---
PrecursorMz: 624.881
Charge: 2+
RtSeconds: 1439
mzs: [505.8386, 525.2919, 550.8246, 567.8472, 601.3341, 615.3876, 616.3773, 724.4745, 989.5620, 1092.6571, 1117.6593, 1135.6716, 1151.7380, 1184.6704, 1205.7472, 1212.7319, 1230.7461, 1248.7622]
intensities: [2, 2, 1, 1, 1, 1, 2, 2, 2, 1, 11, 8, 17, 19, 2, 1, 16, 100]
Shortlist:
#1 RPRDIHTIKI	90%
Modified residues: none
Chemical formula: C55H97N19O14
Monoisotopic mass: 1247.7462 Da
Cleavages seen: 4 of 9
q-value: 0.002
Residues the ladder does not order: P2-D4, I5-I8
Peak identities: b4 525.2919 | b9-NH3++ 550.8246 | y6 724.4745 | b8 989.5620 | y9 1092.6571 | b9 1117.6593 | parent 1248.7622

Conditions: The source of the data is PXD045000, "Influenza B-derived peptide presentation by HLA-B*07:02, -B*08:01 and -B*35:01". Origin (species): Homo sapiens. The study identifies influenza B virus peptides presented by HLA-B*07:02, -B*08:01 and -B*35:01, using C1R B-lymphoblastoid cells transfected with each allele, infected with influenza B or left uninfected, and profiling HLA class I immunopeptidomes. This deposit holds the uninfected C1R.B*07:02 and C1R.B*35:01 samples, each split into 9 peptide fraction pools. Experimental condition: strain: C1R.B*07:02; material: B-lymphoblastoid cells; genotype: transfected with HLA-B*07:02; treatment: uninfected; extract: HLA class I peptides immunopurified with W6/32 antibody; fraction: pool 5. Digestion: none; peptides measured without protease treatment. These spectra were measured on Q Exactive.